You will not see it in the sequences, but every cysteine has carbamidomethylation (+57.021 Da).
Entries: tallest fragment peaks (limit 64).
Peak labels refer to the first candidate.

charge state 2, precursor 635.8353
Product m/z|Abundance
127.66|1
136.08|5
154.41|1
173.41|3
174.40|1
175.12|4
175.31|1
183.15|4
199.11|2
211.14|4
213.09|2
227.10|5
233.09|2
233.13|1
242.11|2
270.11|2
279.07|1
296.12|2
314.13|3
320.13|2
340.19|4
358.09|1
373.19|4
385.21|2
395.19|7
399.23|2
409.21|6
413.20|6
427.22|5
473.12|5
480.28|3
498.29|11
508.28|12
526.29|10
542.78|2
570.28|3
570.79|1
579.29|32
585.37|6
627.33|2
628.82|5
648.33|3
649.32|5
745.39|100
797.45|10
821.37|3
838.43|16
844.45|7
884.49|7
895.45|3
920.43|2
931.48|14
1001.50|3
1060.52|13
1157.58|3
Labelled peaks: y1 +R 175.12, y6 648.33, y7 +P 745.39, y7^2 373.19, y8 +V 844.45, y9 +S 931.48, y10 +E 1060.52, y11 +P 1157.58, y11^2 579.29, b2 +LP 211.14, b3 +E 340.19, b4 +S 427.22, b5 +V 526.29, y11-18^2 570.28, b4-18 409.21, b5-18 508.28, a2 183.15, a5 498.29, internal PE-28 199.11, internal PE 227.10, internal PES-18 296.12, internal PES 314.13, internal PESV 413.20
Candidates, best first:
#1 LPESVPGTTVDR - 0.99
Formula: C54H91N15O20; Monoisotopic mass: 1269.6565 Da; Precursor error: -0.3 ppm; Explained intensity: 70%; Backbone bonds with an ion: 7 of 11; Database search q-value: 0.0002; Source protein: Beta-ketoadipyl-CoA thiolase (pcaF1, A0A0D8FWB8); Species: Ferrimicrobium acidiphilum; Neutral mass: 1269.656 Da; Order not shown by the fragments: G7-D11

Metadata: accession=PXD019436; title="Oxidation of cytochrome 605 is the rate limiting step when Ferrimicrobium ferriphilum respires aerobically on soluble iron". The origin of the sample is Ferrimicrobium acidiphilum DSM 19497. Protein digestion was performed with trypsin. MS/MS on Orbitrap Fusion, fragmentation by HCD.